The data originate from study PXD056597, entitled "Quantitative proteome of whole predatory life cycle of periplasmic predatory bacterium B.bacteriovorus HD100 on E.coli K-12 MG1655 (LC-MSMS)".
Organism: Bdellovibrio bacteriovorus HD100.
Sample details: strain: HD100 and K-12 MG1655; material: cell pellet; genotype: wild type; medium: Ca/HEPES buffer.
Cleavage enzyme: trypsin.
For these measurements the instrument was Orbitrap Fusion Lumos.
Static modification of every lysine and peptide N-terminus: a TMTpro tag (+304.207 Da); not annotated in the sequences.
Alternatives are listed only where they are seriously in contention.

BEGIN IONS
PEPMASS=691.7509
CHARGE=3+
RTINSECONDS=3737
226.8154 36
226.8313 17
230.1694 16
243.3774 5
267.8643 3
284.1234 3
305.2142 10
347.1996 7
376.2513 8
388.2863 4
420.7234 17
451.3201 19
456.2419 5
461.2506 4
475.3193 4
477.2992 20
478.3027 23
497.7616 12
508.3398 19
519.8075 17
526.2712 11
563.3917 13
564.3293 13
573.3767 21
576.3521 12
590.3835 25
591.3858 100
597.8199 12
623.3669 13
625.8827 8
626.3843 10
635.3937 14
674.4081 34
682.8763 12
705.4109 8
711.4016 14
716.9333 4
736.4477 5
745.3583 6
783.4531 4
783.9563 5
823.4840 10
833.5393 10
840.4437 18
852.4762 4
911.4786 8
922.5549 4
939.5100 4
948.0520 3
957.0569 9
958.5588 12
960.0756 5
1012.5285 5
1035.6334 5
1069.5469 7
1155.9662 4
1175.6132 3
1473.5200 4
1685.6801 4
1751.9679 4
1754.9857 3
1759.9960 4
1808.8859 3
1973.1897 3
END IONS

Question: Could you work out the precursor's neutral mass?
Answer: In daltons, 2072.231, from (m/z − 1.00728) × 3.

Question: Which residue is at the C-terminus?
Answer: The residue is lysine (K).

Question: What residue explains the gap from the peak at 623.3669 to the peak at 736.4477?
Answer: It works out to 113.0808, which fits leucine or isoleucine (L/I) (residue mass 113.0841).

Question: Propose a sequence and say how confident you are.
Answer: AKDDLVSIDGK
Match probability: 99%
Close rivals: none close

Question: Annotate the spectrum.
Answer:
305.2142 whole tag
376.2513 b1
451.3201 y1
508.3398 y2
519.8075 b4^2
576.3521 b5^2
623.3669 y3
625.8827 b6^2
626.3843 b6^2 13C
716.9333 b8-18^2
736.4477 y4
783.4531 b9^2
783.9563 b9^2 13C
823.4840 y5
922.5549 y6
1035.6334 y7